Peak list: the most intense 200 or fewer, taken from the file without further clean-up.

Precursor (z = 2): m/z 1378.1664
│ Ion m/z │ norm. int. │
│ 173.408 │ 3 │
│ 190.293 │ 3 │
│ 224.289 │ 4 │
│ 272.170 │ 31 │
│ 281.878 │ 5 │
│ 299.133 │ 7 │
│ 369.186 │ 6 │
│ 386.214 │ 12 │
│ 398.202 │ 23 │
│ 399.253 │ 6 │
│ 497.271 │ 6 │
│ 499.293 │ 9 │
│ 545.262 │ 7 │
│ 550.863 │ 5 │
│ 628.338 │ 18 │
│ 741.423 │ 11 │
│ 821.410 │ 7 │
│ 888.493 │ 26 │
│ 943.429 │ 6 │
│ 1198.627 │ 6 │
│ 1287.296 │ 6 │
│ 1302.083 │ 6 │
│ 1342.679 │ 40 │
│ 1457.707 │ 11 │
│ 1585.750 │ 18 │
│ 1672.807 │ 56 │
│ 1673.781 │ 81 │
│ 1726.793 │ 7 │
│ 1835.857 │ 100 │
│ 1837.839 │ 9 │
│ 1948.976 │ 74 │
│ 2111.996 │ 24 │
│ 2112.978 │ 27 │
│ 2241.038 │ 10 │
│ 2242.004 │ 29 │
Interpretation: VSAGTVEYLYSQDGSFYFLELNPR
Assignment confidence: very high
Lower-ranked matches: none found
Modified residues: none
Chemical formula: C127H183N29O40
Monoisotopic mass: 2754.3177 Da
Precursor mass error: +0.2 ppm
Intensity explained: 69%
Protein: Acetyl-CoA carboxylase 1 (ACACA, Q13085)
Neutral mass: 2754.318 Da
Peptide ends: one end was not made by the enzyme
Annotated peaks: 272.17 (y2) | 369.19 (y3-NH3) | 386.21 (y3) | 398.20 (b5-H2O) | 497.27 (b6-H2O) | 499.29 (y4) | 628.34 (y5) | 741.42 (y6) | 888.49 (y7) | 1198.63 (y9) | 1342.68 (y11) | 1457.71 (y12) | 1585.75 (y13) | 1672.81 (y14) | 1835.86 (y15) | 1948.98 (y16) | 2112.00 (y17) | 2241.04 (y18)

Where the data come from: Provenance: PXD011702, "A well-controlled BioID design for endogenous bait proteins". Sample origin: Homo sapiens. Recorded for this sample: strain: HCT116; material: cells; treatment: doxorubicin and biotin; dose: doxorubicin 1 µM; biotin 50 µM; time: 24 h; medium: McCoy's 5A with dialyzed FBS; extract: streptavidin enrichment of biotinylated proteins. The enzyme used for digestion was trypsin. Tandem mass spectra were obtained on Q Exactive. Where isotope peaks gave a fragment's charge, it was converted to its singly charged m/z.